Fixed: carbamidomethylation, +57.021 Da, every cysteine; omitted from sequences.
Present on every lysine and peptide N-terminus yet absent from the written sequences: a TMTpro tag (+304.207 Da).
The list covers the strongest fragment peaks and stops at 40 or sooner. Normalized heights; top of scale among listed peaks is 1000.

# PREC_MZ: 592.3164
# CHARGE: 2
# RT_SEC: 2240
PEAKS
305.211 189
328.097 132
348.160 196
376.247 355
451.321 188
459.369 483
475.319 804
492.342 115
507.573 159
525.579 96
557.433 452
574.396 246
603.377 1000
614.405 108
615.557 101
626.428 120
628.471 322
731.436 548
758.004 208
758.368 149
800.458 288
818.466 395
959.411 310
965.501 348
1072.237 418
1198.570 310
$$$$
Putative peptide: AVQQSM(ox)LS (confidence 99%)
Calculated mass: 1182.6239 Da | Error: -4.8 ppm | Intensity explained: 51% | Bond coverage: 6 of 7 | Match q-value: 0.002 | Organism: Homo sapiens | Neutral mass: 1182.618 Da | Order not fixed by the main ion series: L7-S8
Peak labels: intact tag (305.211), y3-18 (348.160), b1 (376.247), b2 (475.319), b3 (603.377), b4 (731.436), b5-18 (800.458), b5 (818.466), b6 (965.501)

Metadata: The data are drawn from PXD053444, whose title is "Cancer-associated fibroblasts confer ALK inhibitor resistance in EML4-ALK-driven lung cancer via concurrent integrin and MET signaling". In terms of species, the sample is from Homo sapiens. The sample: run type: fraction series; extract: whole proteome (no phospho-enrichment); tmt channels: vehicle (DMSO) or ALK inhibitor (AL1), monoculture or coculture with fibroblasts, 4 replicates each; fraction: 08. The protease used was trypsin. The mass spectrometer was Q Exactive.